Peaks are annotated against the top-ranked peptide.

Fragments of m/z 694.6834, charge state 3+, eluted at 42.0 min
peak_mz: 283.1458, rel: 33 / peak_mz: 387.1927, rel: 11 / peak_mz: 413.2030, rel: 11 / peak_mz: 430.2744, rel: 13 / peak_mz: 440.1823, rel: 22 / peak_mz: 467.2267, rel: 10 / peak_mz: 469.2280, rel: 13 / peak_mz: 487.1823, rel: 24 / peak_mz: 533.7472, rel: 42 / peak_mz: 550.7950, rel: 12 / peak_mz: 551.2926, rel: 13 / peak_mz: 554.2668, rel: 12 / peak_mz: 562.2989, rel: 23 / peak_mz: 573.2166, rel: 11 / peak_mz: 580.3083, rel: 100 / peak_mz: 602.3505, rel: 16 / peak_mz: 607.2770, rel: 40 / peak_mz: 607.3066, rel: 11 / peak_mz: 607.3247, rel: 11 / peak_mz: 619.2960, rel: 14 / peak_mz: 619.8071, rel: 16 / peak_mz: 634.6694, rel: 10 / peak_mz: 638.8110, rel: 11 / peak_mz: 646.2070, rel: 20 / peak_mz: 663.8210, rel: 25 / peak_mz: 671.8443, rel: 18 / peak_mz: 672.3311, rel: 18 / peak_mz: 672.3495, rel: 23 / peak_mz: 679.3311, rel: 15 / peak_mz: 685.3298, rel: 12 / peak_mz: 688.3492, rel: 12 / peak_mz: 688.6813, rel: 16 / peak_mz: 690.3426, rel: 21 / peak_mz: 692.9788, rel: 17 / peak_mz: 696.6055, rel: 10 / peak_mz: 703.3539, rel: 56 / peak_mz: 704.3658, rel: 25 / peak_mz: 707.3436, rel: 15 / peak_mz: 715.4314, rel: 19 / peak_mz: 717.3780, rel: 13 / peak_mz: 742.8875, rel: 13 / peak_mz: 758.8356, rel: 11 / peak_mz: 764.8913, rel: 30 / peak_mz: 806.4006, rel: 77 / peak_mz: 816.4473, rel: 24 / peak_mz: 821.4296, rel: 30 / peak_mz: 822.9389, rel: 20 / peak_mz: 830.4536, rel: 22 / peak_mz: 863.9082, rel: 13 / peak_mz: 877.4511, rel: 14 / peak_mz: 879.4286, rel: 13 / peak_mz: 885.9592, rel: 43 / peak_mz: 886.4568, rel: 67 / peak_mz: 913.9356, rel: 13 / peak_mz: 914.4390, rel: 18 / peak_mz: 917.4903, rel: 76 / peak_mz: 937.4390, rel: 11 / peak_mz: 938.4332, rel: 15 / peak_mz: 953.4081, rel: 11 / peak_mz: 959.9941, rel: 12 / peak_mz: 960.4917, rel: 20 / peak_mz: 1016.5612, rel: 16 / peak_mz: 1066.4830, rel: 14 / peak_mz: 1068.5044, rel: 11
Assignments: y5 602.3505; y6 +I 715.4314; y7 +D 830.4536; y8 +S 917.4903; y9 +V 1016.5612; y12++ +EME 703.3539; b4 467.2267; b5 +L 580.3083; b7 +PE 806.4006; b8 +M 937.4390; b8++ 469.2280; b9 +E 1066.4830; b9++ 533.7472; b5-H2O 562.2989; prec-H2O+++ 688.6813; internal PEME 487.1823
Interpretation: HDLTLPEMEVSDIENIVK
Posterior probability: 99%
Mods: none; Theoretical neutral mass: 2081.0351 Da; Mass error: -3.2 ppm; Matched intensity: 38%; Neutral mass: 2081.028 Da

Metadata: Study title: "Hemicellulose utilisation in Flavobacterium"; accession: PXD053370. Species: Flavobacterium sp. F52. Experimental condition: strain: DSM2064 (UW101); material: whole cells; medium: minimal A medium with xyloglucan. Proteins were proteolysed with trypsin. Measurements were performed with Orbitrap Fusion as the instrument.